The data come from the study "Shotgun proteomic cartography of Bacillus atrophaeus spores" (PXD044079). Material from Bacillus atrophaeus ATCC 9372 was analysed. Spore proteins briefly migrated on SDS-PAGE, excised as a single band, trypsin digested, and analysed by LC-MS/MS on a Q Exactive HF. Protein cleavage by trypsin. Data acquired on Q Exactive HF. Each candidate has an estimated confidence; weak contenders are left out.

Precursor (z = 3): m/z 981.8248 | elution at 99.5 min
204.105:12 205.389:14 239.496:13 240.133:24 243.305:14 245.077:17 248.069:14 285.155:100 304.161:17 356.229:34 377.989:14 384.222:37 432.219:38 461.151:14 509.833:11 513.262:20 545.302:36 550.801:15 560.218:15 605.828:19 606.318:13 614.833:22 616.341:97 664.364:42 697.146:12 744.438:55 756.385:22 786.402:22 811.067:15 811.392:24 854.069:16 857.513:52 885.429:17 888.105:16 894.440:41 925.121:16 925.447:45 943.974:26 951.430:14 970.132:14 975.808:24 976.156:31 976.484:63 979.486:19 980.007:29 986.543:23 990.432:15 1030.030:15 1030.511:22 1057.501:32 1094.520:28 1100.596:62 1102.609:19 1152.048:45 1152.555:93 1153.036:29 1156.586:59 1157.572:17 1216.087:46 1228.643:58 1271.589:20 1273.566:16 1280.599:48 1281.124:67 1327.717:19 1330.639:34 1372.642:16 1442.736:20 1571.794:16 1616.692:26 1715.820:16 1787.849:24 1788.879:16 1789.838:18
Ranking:
#1 GLNVEKDETAVTDEDVQNELKALQER: very high, 99%
Modified residues: none
Precursor mass error: +1.9 ppm
Matched intensity: 76%
Neutral mass: 2942.453 Da
Stretches of unproven order: G1-L2, T12-D13, E25-R26
Assignments: 304.161 y2+, 432.219 y3+, 545.302 y4+, 616.341 y5+, 744.438 y6+, 857.513 y7+, 986.543 y8+, 1100.596 y9+, 550.801 y9++, 1228.643 y10+, 614.833 y10++, 1327.717 y11+, 664.364 y11++, 1442.736 y12+, 1571.794 y13+, 786.402 y13++, 1787.849 y15+, 894.440 y15++, 943.974 y16++, 979.486 y17++, 1030.030 y18++, 1094.520 y19++, 1152.048 y20++, 1216.087 y21++, 1280.599 y22++, 925.121 y24+++, 285.155 b3+, 384.222 b4+, 513.262 b5+, 756.385 b7+, 885.429 b8+, 1057.501 b10+, 1156.586 b11+, 1372.642 b13+, 1616.692 b15+, 1715.820 b16+, 605.828 y10-H2O++, 606.318 y10-NH3++, 1271.589 y22-H2O++, 356.229 a4+, 975.808 parent-H2O+++, 976.156 parent-NH3+++, 245.077 internal-DE, 461.151 internal-TDED, 925.447 y24+++ 13C, 976.484 parent-NH3+++ 13C, 1152.555 y20++ 13C